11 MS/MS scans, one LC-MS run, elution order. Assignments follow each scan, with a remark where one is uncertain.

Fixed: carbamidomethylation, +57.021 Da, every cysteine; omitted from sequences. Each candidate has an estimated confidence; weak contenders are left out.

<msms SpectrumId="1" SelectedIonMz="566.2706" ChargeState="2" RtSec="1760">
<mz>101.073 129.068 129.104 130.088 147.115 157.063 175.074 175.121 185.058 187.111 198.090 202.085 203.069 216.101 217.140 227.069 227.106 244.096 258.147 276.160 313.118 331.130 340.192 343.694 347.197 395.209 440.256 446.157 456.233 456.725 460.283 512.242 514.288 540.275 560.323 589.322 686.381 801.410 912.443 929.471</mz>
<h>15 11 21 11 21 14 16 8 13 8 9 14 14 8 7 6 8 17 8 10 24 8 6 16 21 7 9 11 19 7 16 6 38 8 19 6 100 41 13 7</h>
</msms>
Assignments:
147.115,y1 +K
276.160,y2 +E
347.197,y3 +A
460.283,y4 +L
589.322,y5 +E
686.381,y6 +P
343.694,y6++
801.410,y7 +D
929.471,y8 +Q
203.069,b2 +N[Deamidated]S
331.130,b3 +Q
446.157,b4 +D
129.104,y1-H2O
130.088,y1-NH3
258.147,y2-H2O
912.443,y8-NH3
456.233,y8-H2O++
456.725,y8-NH3++
185.058,b2-H2O
313.118,b3-H2O
175.074,a2
198.090,SQ-H2O internal
216.101,SQ internal
227.106,PE internal
244.096,QD internal
340.192,PEL internal
540.275,PELAE internal
101.073,Q immonium
ID: N[Deamidated]SQDPELAEK
Probability: 0.98
Precursor error: +15.5 ppm | Backbone bonds with an ion: 8 of 9 | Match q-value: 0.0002 | Source protein: Peptide deformylase (def, A0AAW8RAZ5)

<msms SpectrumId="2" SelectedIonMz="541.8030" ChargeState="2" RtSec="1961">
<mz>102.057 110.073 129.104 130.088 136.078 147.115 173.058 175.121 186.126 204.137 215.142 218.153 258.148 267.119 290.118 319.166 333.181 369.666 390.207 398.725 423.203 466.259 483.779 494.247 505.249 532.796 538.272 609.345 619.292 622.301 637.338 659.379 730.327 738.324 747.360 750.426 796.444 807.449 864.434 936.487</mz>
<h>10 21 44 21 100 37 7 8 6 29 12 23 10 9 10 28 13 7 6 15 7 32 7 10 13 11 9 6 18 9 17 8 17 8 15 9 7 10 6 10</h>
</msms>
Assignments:
147.115,y1 +K
218.153,y2 +A
333.181,y3 +D
258.148,b2 +KE
637.338,b5 +HEL
750.426,b6 +I
936.487,b8 +DA
129.104,y1-H2O
130.088,y1-NH3
807.449,y7-H2O
609.345,a5
532.796,p-H2O++
102.057,E immonium
110.073,H immonium
ID: KEHELIDAK
Probability: 0.99
Precursor error: +13.5 ppm | Backbone bonds with an ion: 5 of 8 | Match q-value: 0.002

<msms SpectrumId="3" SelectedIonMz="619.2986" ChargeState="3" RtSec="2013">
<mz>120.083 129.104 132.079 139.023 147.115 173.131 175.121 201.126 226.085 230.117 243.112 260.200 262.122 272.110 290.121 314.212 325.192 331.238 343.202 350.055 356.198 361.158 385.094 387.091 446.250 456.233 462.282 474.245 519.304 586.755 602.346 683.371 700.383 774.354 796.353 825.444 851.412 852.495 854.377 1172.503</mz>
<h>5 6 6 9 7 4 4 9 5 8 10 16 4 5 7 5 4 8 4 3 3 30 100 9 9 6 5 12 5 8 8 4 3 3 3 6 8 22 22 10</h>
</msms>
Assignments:
147.115,y1 +K
774.354,y6
1172.503,y10
586.755,y10++
243.112,b2 +NQ
356.198,b3 +L
129.104,y1-H2O
226.085,b2-NH3
ID: NQLTQVPADN[Deamidated]HEETMK
Probability: 0.75

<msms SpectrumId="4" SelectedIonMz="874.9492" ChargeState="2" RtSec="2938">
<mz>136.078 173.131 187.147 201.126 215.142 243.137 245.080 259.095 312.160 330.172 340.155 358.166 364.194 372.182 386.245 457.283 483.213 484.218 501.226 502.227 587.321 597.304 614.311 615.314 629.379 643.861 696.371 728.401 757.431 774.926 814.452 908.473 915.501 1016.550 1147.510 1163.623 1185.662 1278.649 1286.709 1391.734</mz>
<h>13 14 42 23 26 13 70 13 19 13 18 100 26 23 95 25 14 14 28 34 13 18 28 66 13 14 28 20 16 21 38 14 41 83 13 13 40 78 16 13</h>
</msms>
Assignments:
386.245,y4
457.283,y5 +A
757.431,y9
814.452,y10 +G
915.501,y11 +T
1016.550,y12 +T
1163.623,y13 +F
1278.649,y14 +N[Deamidated]
1391.734,y15 +L
696.371,y15++
245.080,b2 +ED
358.166,b3 +I
201.126,y2-NH3
340.155,b3-H2O
330.172,a3
ID: EDILN[Deamidated]FTTGGATAAPAAK
Probability: 0.99
Precursor error: +12.0 ppm | Backbone bonds with an ion: 10 of 17 | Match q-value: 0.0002

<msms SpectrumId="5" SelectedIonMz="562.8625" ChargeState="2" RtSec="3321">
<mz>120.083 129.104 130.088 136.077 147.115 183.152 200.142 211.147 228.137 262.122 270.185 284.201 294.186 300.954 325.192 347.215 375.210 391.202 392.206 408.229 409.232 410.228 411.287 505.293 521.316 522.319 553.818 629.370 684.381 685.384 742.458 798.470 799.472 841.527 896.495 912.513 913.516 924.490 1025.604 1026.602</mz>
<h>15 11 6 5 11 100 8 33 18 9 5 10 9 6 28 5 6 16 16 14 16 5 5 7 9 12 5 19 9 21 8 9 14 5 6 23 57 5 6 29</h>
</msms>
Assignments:
147.115,y1 +K
629.370,y6
742.458,y7 +L
841.527,y8 +V
284.201,b3 +IGL
129.104,y1-H2O
130.088,y1-NH3
ID: IGLVLPSLQGK
Probability: 0.85
Precursor error: +12.4 ppm | Backbone bonds with an ion: 4 of 10 | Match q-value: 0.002 | Source protein: Glyceraldehyde-3-phosphate dehydrogenase (gap, A0A2R7ZY66)

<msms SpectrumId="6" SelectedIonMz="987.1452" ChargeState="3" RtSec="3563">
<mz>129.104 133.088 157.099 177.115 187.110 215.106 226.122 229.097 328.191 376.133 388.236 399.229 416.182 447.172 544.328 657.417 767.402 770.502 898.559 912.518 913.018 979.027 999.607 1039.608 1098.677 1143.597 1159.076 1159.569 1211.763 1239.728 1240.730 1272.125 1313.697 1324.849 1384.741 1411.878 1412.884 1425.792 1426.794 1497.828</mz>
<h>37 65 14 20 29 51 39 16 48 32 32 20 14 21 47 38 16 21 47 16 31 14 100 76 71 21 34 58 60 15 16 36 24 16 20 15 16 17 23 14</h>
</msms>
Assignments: -
ID: not identified

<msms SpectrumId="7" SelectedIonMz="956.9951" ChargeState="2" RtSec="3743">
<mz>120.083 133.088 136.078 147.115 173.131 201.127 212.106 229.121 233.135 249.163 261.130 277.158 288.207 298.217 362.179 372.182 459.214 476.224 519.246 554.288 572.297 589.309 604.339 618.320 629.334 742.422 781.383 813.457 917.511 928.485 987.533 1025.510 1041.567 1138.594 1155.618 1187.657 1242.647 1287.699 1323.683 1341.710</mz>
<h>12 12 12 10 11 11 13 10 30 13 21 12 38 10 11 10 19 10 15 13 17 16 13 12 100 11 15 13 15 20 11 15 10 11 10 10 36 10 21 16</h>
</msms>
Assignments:
147.115,y1 +K
519.246,y4 +EDQ
618.320,y5 +V
781.383,y6 +Y
1025.510,y8 +ML
1138.594,y9 +I
1323.683,y11 +GQ
261.130,b2 +M[Oxidation]I
362.179,b3 +T
476.224,b4 +N
589.309,b5 +L
233.135,a2
136.078,Y immonium
ID: M[Oxidation]ITNLGQIMLYVEDQK at M+1
Probability: 0.75
Runners-up: M[Oxidation]ITNIGQIMLYVEDQK at M+1 (0.25)
Mass alone cannot separate the I and L versions.

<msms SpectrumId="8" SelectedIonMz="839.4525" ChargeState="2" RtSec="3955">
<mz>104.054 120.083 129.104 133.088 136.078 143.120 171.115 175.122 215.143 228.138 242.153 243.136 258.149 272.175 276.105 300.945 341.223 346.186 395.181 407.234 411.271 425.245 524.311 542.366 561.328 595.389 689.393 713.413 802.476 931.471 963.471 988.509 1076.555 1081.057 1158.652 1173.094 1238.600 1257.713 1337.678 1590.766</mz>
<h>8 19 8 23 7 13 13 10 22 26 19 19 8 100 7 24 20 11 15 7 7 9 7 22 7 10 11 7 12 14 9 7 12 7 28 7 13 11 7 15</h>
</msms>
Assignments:
175.122,y1 +R
346.186,y3 +GN
963.471,y8
1076.555,y9 +L
171.115,b2 +VA
242.153,b3 +A
341.223,b4 +V
143.120,a2
104.054,M immonium
120.083,F immonium
ID: VAAVM[Oxidation]ILQNFLDGNR at M+1
Probability: 0.95
Backbone bonds with an ion: 7 of 14 | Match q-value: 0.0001

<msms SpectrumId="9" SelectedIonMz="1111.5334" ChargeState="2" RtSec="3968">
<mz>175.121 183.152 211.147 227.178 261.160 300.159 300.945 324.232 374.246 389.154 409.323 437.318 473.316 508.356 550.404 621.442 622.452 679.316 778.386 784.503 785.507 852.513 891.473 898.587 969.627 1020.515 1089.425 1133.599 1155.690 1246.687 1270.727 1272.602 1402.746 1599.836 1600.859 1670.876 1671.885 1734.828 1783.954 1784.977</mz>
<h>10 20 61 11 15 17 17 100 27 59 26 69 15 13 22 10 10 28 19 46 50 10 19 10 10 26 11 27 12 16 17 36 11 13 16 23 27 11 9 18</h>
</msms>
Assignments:
175.121,y1 +R
679.316,y5
778.386,y6 +V
891.473,y7 +L
1020.515,y8 +E
1133.599,y9 +L
1246.687,y10 +L
1734.828,y14
389.154,b3 +[Carbamyl]-VDM
ID: [Carbamyl]-VDMVDDEELLELVEM[Oxidation]EVR
Probability: 0.85
Precursor error: +17.6 ppm | Backbone bonds with an ion: 9 of 17 | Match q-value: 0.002

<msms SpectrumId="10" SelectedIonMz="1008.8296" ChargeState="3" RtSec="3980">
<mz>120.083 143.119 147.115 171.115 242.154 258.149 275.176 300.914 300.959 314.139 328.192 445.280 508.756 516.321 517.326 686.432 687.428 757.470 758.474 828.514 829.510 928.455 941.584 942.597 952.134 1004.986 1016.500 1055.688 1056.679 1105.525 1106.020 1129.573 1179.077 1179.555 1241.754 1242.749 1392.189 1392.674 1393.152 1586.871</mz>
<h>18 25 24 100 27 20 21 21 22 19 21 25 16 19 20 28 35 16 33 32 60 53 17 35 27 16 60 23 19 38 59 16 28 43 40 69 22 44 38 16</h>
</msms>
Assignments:
147.115,y1 +K
1016.500,y9
508.756,y9++
1105.525,y19++
171.115,b2 +VA
242.154,b3 +A
258.149,y2-H2O
143.119,a2
314.139,PDT internal
120.083,F immonium
1106.020,y19++ M+1
ID: VAAPDTIFPFGQAENIWLPNATDIEEK, carrying a calcium ion in place of two protons (+37.947 Da) at an undetermined site
Probability: 0.40

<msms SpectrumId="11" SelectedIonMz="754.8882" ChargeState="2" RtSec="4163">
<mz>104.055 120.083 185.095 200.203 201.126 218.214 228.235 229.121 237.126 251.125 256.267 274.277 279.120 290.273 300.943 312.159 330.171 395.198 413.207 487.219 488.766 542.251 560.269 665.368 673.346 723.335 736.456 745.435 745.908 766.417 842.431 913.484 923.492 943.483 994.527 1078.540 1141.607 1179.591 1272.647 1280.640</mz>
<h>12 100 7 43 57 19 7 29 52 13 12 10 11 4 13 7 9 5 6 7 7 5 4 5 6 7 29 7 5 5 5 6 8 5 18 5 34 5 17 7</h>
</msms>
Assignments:
237.126,y2 +FA
723.335,y6
1078.540,y9 +EII
1179.591,y10 +T
1280.640,y11 +T
229.121,b2 +DL
330.171,b3 +T
560.269,b5 +TE
673.346,b6 +I
923.492,b8 +IH
994.527,b9 +A
1141.607,b10 +F
1272.647,b11 +M
312.159,b3-H2O
413.207,b4-H2O
542.251,b5-H2O
488.766,b9-H2O++
201.126,a2
251.125,FM-CO internal
279.120,FM internal
487.219,HAFM internal
104.055,M immonium
120.083,F immonium
ID: DLTTEIIHAFMFA
Probability: 0.99
Precursor error: +15.7 ppm | Backbone bonds with an ion: 10 of 12 | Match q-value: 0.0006

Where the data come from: Experimental condition: material: bacterial cells; medium: meat simulation medium; time: exponential growth phase. Digested with trypsin. For these measurements the instrument was Q Exactive HF-X and fragmentation was done by HCD.